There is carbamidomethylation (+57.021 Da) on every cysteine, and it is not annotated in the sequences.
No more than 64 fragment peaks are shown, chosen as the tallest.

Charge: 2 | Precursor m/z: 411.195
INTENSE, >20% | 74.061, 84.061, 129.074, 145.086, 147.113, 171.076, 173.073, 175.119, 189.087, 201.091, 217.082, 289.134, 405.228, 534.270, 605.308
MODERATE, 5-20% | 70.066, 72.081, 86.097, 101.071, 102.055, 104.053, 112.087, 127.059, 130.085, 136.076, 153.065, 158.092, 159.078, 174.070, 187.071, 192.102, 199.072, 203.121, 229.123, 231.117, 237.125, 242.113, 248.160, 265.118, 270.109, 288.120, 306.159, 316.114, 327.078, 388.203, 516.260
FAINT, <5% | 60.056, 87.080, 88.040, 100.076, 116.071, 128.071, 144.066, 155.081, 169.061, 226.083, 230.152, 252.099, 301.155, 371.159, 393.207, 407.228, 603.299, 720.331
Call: TDAEVMR 0.99
Mods: none; Bonds covered: 6 of 6; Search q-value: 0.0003; Source protein: Glutamate dehydrogenase (gdhA, A0A0H2ZR49); Position in protein: 140-146; Measured neutral mass: 820.375 Da; Order not fixed by the main ion series: none
Peak identities:
72.081  imm. V
74.061  a1+
88.040  imm. D
102.055  imm. E
104.053  imm. M
112.087  imm. R-NH3
158.092  y1-NH3+
159.078  DA-CO internal
175.119  y1+
187.071  DA internal
189.087  a2+
199.072  b2-H2O+
203.121  VM-CO internal
217.082  b2+
231.117  VM internal
270.109  b3-H2O+
288.120  b3+
289.134  y2-NH3+
306.159  y2+
316.114  DAE internal
388.203  y3-NH3+
405.228  y3+
516.260  y4-H2O+
534.270  y4+
605.308  y5+
720.331  y6+

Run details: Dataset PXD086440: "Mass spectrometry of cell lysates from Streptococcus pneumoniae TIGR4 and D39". Species in the dataset: Streptococcus pneumoniae TIGR4 and Streptococcus pneumoniae D39. Recorded for this sample: strain: TIGR4; genotype: wild type; material: cell lysate; extract: size-exclusion fractions 4-5, >10 kDa, SDS-PAGE band. The peptides come from proteins digested with trypsin. Mass spectrometer used: Q Exactive HF.